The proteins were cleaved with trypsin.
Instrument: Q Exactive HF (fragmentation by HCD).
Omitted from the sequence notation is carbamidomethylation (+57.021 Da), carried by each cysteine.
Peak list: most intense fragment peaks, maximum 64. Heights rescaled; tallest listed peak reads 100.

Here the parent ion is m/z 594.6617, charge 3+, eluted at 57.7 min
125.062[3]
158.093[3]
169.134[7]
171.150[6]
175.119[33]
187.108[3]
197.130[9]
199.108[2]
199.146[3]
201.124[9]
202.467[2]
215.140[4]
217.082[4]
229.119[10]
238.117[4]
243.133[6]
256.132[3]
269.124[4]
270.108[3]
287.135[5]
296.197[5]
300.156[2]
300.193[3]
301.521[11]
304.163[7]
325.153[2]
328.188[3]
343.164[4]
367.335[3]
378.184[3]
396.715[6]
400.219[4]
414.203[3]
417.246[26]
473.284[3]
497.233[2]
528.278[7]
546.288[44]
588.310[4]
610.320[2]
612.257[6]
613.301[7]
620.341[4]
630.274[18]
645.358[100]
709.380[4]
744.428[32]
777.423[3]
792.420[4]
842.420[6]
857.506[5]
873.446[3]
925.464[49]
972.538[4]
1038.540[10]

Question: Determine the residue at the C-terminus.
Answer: Arginine, i.e. R.

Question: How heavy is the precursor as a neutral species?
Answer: The expression (m/z − 1.00728) × 3 evaluates to 1780.963 Da.

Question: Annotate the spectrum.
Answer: y1 +R (175.119), y2 +E (304.163), y3 +L (417.246), y4 +E (546.288), y5 +V (645.358), y6 +V (744.428), y7 +L (857.506), y8 +D (972.538), b2 +VP (197.130), b3 +V (296.197), b8 (709.380), b10 +TD (925.464), b11 +L (1038.540), y1-NH3 (158.093), y2-NH3 (287.135), y3-NH3 (400.219), y4-H2O (528.278), b7-H2O (620.341), b9-H2O (792.420), a2 (169.134), int. VV-CO (171.150), int. PT (199.108), int. VV (199.146), int. DL-CO (201.124), int. EL-CO (215.140), int. TD (217.082), int. DL (229.119), int. EL (243.133), int. DLV (328.188), int. PTGS (343.164)

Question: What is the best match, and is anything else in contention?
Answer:
  VPVPTGSATDLVVELER: almost certain

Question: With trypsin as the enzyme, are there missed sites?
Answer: No.

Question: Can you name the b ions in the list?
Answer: b2, b3, b8, b10 and b11.